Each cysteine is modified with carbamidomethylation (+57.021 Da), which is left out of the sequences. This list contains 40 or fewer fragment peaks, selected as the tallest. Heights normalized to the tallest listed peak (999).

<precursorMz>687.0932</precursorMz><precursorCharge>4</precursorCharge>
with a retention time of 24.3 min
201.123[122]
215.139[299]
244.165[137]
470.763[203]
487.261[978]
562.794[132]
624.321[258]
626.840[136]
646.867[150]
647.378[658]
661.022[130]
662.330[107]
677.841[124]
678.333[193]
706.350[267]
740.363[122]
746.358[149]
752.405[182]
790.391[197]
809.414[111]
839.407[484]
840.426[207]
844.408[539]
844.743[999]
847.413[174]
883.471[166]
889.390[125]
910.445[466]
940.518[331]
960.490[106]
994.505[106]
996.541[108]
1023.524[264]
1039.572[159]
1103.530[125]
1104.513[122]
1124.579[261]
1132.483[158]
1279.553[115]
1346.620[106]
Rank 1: TLYGRPNWDNEFKTIASQHPNTR
Reliability: 0.90
Elemental formula: C121H181N37O37 | Calculated monoisotopic mass: 2744.3419 Da | Precursor mass error: +0.6 ppm | Matched intensity: 52% | Backbone bonds with an ion: 10 of 22 | Organism: Homo sapiens | Neutral mass: 2744.344 Da | Order not fixed by the main ion series: T1-L2, Y3-D9, N10-E11, S17-Q18, P20-R23
Peak assignments: 215.139 -> b2+, 487.261 -> y4+, 562.794 -> y10++, 624.321 -> y5+, 626.840 -> y11++, 839.407 -> y7+, 844.408 -> y21+++, 844.743 -> y21+++ isotope, 910.445 -> y8+, 1023.524 -> y9+, 1103.530 -> b9+, 1124.579 -> y10+, 1346.620 -> b11+

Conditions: The biological material was derived from Homo sapiens. The protease here was trypsin. For these spectra the fragmentation method was HCD.